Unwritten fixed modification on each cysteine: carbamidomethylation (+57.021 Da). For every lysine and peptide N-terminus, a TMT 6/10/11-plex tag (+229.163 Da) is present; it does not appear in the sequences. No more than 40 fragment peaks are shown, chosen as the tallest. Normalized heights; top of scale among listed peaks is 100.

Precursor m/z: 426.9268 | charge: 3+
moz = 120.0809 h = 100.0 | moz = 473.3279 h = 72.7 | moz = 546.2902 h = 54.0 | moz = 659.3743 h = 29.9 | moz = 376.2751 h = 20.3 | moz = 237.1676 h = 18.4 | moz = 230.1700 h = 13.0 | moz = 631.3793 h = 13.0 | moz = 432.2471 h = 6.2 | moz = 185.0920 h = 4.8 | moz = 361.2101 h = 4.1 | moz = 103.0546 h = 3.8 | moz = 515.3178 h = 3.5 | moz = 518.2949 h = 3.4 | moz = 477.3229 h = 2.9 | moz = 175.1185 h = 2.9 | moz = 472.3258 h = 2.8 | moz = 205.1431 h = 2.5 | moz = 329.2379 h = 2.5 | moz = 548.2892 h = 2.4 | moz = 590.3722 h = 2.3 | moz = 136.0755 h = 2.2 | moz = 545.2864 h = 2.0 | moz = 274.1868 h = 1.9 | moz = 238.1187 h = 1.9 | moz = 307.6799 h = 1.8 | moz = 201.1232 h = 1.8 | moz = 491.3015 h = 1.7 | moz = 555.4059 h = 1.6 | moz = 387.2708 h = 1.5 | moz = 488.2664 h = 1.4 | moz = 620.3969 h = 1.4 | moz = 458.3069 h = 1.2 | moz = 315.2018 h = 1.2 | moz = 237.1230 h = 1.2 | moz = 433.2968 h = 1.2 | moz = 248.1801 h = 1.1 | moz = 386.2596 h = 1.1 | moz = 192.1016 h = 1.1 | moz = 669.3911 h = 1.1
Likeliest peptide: MANIFPK
Match confidence: 0.99
Other candidates: nothing close
PTMs: only the fixed ones; Monoisotopic mass: 1277.7572 Da; Explained intensity: 85%; Bond coverage: 6 of 6; Precursor neutral mass: 1277.759 Da
Peak annotations:
ion	m/z
imm(F)	120.0809
tag ion	230.1700
y2 2+	237.1676
b1	361.2101
y1	376.2751
b2	432.2471
y2	473.3279
a3	518.2949
b3	546.2902
y3	620.3969
a4	631.3793
b4	659.3743

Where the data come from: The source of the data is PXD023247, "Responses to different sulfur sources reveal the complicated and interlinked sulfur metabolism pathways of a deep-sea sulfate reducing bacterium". The biological source of the sample is Oceanidesulfovibrio marinus. Recorded for this sample: run type: fraction series; strain: CS1; material: cells. Enzyme: trypsin. The instrument in this experiment was Q Exactive Plus; ions were fragmented by HCD.